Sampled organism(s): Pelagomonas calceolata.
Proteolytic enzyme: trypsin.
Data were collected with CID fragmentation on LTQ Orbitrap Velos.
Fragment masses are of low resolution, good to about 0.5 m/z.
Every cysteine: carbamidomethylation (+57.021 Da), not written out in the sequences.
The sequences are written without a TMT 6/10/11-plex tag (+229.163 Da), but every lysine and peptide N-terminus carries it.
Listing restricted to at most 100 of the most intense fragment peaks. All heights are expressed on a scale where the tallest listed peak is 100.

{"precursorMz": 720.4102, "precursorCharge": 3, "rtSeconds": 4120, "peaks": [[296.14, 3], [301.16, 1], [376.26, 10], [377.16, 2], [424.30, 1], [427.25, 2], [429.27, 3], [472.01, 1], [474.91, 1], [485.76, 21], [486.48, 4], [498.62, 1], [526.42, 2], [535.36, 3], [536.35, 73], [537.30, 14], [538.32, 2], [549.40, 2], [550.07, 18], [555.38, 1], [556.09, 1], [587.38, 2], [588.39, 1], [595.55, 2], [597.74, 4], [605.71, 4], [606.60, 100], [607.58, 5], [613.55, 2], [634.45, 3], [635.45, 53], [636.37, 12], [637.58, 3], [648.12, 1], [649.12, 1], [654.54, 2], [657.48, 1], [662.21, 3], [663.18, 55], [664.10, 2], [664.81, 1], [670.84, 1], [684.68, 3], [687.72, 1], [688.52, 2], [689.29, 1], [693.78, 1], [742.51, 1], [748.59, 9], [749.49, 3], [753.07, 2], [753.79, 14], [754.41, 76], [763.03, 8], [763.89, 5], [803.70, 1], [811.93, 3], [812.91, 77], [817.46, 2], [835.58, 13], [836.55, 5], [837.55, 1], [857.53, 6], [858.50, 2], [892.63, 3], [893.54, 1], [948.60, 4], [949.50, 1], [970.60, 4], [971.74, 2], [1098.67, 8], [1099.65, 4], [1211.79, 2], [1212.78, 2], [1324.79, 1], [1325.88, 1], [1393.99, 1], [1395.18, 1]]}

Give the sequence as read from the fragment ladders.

Precursor at m/z 720.4102 and 3+, hence neutral mass 2158.209 Da.

y series | from C-terminus | start H2O + H+ (19.018):
y1 376.26: +357.24 = K(+229.16)
y2 536.35: +160.09 = C(+57.02)
y3 635.45: +99.10 = V
y4 748.59: +113.14 = L/I
y5 835.58: +86.99 = S
y6 948.60: +113.02 = L/I
Intact peptide (MH+) less the final y ion: 1210.62 = residues not identified by this step

b ladder from the N-terminus, baseline proton = 1.007:
b? 613.55: +612.54 = residues not identified by this step
b? 857.53: +243.98 = a gap, perhaps D + E, or F + P, or L/I + M, or M(+15.99) + P
b? 970.60: +113.07 = L/I
b? 1098.67: +128.07 = Q
b? 1324.79: +226.12 = a gap, perhaps E + P, or L/I + L/I

From b 1098.67, y 948.60 and the neutral mass: 112.95 = L/I

Result: {612.54}{243.98}LQLLSLVCK, incomplete where a mass is shown. L is written for L/I.

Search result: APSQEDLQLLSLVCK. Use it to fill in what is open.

Gap 612.54 -> [TMT6plex]-APSQ (612.343)
Gap 243.98 -> ED (244.070)
Total: 2158.207 Da calculated, 2158.209 Da from the precursor.

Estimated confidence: near certain, 99%
Peak identities:
y(1) 376.26
y(1) 13C 377.16
b(7)^2 485.76
y(2) 536.35
y(2) 13C 537.30
b(8)^2 550.07
b(9)^2 606.60
b(4) 613.55
y(3) 635.45
y(3) 13C 636.37
b(10)^2 663.18
y(4) 748.59
y(4) 13C 749.49
b(12)^2 763.03
b(13)^2 812.91
y(5) 835.58
y(5) 13C 836.55
b(6) 857.53
b(6) 13C 858.50
b(14)^2 892.63
y(6) 948.60
y(6) 13C 949.50
b(7) 970.60
b(7) 13C 971.74
b(8) 1098.67
b(8) 13C 1099.65
b(10) 1324.79
b(10) 13C 1325.88